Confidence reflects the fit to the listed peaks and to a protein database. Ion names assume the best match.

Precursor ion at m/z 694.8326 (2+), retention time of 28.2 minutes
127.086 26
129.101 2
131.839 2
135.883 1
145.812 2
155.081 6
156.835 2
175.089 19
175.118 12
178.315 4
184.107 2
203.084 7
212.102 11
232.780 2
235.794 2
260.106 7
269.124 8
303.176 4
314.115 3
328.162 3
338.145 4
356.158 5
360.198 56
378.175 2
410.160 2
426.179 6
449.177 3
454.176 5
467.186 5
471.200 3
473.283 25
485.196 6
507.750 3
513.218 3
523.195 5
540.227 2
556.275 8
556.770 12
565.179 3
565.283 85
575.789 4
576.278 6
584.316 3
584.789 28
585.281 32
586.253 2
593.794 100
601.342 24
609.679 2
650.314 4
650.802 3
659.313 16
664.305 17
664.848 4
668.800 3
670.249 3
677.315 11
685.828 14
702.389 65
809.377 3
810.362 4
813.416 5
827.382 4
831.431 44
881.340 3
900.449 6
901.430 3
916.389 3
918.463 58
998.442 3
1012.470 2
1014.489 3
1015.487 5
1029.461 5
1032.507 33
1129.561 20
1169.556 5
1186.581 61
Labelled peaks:
175.118	y1 +R
303.176	y2 +Q
360.198	y3 +G
473.283	y4 +I
601.342	y5 +Q
702.389	y6 +T
831.431	y7 +E
918.463	y8 +S
1032.507	y9 +N
1129.561	y10 +P
565.283	y10²⁺
1186.581	y11 +G
593.794	y11²⁺
659.313	y12²⁺ +M
203.084	b2 +AM
260.106	b3 +G
471.200	b5 +PN
916.389	b9
1029.461	b10 +I
584.316	y5-NH3
813.416	y7-H2O
900.449	y8-H2O
901.430	y8-NH3
1014.489	y9-H2O
1015.487	y9-NH3
507.750	y9-H2O²⁺
556.275	y10-H2O²⁺
556.770	y10-NH3²⁺
1169.556	y11-NH3
584.789	y11-H2O²⁺
585.281	y11-NH3²⁺
650.314	y12-H2O²⁺
650.802	y12-NH3²⁺
454.176	b5-NH3
540.227	b6-H2O
670.249	b7-NH3
175.089	a2
685.828	precursor-H2O²⁺
127.086	internal GP-CO
155.081	internal GP
184.107	internal PN-CO
212.102	internal PN
269.124	internal GPN
356.158	internal GPNS
Matches:
* AMGPNSETQIGQR (near certain, 99%)
Chemical formula: C55H93N19O21S; Theoretical neutral mass: 1387.6514 Da; Backbone bonds with an ion: 12 of 12; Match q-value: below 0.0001; Precursor neutral mass: 1387.651 Da; Specificity: one end was not made by the enzyme

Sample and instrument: The study covers Yarrowia lipolytica and Rhodotorula toruloides. Experimental condition: strain: IFO0880; material: cells; method: label-free data-dependent acquisition, Orbitrap Fusion Lumos. Proteins were cut into peptides with trypsin. Acquired with HCD fragmentation.